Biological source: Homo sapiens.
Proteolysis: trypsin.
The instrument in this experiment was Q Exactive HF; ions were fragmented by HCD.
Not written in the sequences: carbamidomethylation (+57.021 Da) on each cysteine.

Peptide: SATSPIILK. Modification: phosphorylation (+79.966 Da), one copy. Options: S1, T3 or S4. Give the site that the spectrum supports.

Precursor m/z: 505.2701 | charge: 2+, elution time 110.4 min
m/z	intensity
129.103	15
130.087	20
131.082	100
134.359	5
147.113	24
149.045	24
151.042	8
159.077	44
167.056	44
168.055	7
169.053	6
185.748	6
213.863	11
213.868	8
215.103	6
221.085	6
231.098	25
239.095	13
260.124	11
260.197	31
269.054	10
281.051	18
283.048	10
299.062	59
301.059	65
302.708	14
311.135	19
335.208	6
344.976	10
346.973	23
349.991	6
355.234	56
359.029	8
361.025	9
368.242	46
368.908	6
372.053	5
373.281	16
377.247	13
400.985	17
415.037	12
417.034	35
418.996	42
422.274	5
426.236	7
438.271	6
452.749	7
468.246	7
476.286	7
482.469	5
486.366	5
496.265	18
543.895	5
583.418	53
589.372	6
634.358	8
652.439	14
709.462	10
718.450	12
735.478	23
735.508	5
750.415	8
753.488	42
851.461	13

With the modification at S4, the peptide reads SATS(ph)PIILK. Putting the modification on S4 matches b3 at 260.124 and y6 at 750.415; putting it on T3 does not. Compatible with b2 at 159.077, b3 at 260.124 and y7 at 851.461: S4. Not compatible: S1.

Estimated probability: 99%
Peak labels:
y1-18 129.103
y1-17 130.087
a2 131.082
y1 147.113
b2 159.077
b3 260.124
y2 260.197
y3 373.281
y7-98^2+ 377.247
y7^2+ 426.236
y8-18^2+ 452.749
y4 486.366
prec-18^2+ 496.265
y5 583.418
y6-98 652.439
y6 750.415
y7-98 753.488
y7 851.461